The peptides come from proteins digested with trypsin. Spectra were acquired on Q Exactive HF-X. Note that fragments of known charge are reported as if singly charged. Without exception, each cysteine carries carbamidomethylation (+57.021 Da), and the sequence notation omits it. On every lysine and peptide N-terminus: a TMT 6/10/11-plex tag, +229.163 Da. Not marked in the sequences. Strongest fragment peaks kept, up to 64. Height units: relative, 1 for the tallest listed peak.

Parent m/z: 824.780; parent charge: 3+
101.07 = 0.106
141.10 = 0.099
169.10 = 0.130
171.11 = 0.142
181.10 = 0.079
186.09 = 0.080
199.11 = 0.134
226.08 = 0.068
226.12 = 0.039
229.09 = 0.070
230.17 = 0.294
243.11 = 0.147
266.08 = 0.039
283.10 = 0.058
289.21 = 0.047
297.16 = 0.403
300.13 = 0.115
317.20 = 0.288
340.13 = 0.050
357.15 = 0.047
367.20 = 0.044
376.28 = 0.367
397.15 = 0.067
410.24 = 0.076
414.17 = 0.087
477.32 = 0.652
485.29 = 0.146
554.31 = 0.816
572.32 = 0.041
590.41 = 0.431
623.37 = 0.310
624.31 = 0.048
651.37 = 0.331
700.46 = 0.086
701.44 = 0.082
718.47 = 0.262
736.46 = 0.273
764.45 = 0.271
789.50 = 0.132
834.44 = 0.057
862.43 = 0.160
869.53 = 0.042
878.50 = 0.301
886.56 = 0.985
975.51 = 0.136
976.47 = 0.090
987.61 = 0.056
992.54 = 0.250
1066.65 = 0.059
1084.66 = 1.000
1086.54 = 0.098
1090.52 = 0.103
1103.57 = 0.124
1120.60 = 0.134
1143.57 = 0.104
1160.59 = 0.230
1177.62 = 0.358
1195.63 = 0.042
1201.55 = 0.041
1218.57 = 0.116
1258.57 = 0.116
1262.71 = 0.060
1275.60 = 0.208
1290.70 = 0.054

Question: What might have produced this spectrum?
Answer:
#1 SPAS(ph)PLNNQGIPTPAQLTK - 99%

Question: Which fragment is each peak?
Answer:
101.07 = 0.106 [immonium Q]
141.10 = 0.099 [internal PA-CO]
169.10 = 0.130 [internal PA]
171.11 = 0.142 [internal GI]
181.10 = 0.079 [internal PT-H2O]
186.09 = 0.080 [internal QG]
199.11 = 0.134 [internal PT]
226.08 = 0.068 [?]
226.12 = 0.039 [?]
229.09 = 0.070 [internal NN]
230.17 = 0.294 [intact tag]
243.11 = 0.147 [internal NQ]
266.08 = 0.039 [?]
283.10 = 0.058 [?]
289.21 = 0.047 [a1]
297.16 = 0.403 [internal PAQ]
300.13 = 0.115 [internal NQG]
317.20 = 0.288 [b1]
340.13 = 0.050 [?]
357.15 = 0.047 [internal NNQ]
367.20 = 0.044 [internal PTPA]
376.28 = 0.367 [y1]
397.15 = 0.067 [?]
410.24 = 0.076 [internal PAQL]
414.17 = 0.087 [internal NNQG]
477.32 = 0.652 [y2]
485.29 = 0.146 [b3]
554.31 = 0.816 [b4-H3PO4]
572.32 = 0.041 [?]
590.41 = 0.431 [y3]
623.37 = 0.310 [?]
624.31 = 0.048 [internal PLNNQG]
651.37 = 0.331 [b5-H3PO4]
700.46 = 0.086 [y4-H2O]
701.44 = 0.082 [y4-NH3]
718.47 = 0.262 [y4]
736.46 = 0.273 [?]
764.45 = 0.271 [b6-H3PO4]
789.50 = 0.132 [y5]
834.44 = 0.057 [a6]
862.43 = 0.160 [b6]
869.53 = 0.042 [y6-NH3]
878.50 = 0.301 [b7-H3PO4]
886.56 = 0.985 [y6]
975.51 = 0.136 [?]
976.47 = 0.090 [b7]
987.61 = 0.056 [y7]
992.54 = 0.250 [b8-H3PO4]
1066.65 = 0.059 [y8-H2O]
1084.66 = 1.000 [y8]
1086.54 = 0.098 [?]
1090.52 = 0.103 [b8]
1103.57 = 0.124 [?]
1120.60 = 0.134 [b9-H3PO4]
1143.57 = 0.104 [?]
1160.59 = 0.230 [?]
1177.62 = 0.358 [b10-H3PO4]
1195.63 = 0.042 [?]
1201.55 = 0.041 [b9-NH3]
1218.57 = 0.116 [b9]
1258.57 = 0.116 [b10-NH3]
1262.71 = 0.060 [?]
1275.60 = 0.208 [b10]
1290.70 = 0.054 [b11-H3PO4]